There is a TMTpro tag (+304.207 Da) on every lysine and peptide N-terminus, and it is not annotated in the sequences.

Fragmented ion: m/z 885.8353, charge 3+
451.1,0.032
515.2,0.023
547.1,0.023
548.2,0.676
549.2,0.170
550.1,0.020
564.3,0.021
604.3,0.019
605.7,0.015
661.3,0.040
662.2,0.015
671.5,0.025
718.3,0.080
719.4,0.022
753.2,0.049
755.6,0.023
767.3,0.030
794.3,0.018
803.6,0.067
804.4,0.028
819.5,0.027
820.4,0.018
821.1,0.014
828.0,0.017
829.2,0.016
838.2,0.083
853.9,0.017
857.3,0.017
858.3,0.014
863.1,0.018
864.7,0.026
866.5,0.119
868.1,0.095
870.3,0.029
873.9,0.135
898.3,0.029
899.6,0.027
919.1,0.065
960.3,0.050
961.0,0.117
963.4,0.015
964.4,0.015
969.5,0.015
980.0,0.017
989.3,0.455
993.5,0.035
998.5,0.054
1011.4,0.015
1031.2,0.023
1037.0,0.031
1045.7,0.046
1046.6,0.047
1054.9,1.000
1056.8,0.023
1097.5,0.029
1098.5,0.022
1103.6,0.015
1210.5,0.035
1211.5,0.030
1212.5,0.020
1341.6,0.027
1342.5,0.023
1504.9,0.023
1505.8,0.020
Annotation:
m/z 451.1: y(1)
m/z 515.2: b(2)
m/z 548.2: y(2)
m/z 549.2: y(2) isotope
m/z 661.3: y(3)
m/z 662.2: y(3) isotope
m/z 718.3: y(4)
m/z 719.4: y(4) isotope
m/z 819.5: y(5)
m/z 820.4: y(5) isotope
m/z 838.2: b(13)-H2O^2+
m/z 866.5: b(14)-H2O^2+
m/z 989.3: b(17)-H2O^2+
m/z 998.5: b(7)
m/z 1054.9: b(18)^2+
m/z 1097.5: b(8)
m/z 1098.5: b(8) isotope
m/z 1210.5: b(9)
m/z 1211.5: b(9) isotope
m/z 1341.6: b(10)
m/z 1342.5: b(10) isotope
m/z 1504.9: b(11)
m/z 1505.8: b(11) isotope
Putative peptide: PLPSDIAVIMYTSGSTGLPK
Match confidence: almost certain, 99%
Modified residues: only the fixed ones | Theoretical neutral mass: 2654.4850 Da | Error: -0.4 ppm | From protein: Fatty acid CoA ligase Acsl3 (ACSL3, O95573) | Residues: 276-295 | Measured neutral mass: 2654.484 Da | Order not shown by the fragments: P1-L2, P3-A7, T12-S15

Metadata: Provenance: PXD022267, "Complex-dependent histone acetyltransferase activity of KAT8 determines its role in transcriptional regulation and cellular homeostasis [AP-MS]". This sample is of Homo sapiens origin. The sample: strain: THP-1; material: cells, anti-FLAG immunoprecipitate; treatment: anti-FLAG pull-down; mixed bait: parental, FLAG-KANSL2, FLAG-KANSL3, FLAG-KAT8. Proteins were digested with trypsin. Instrument = Orbitrap Fusion Lumos; fragmentation = CID. Fragment masses are of low resolution, good to about 0.5 m/z.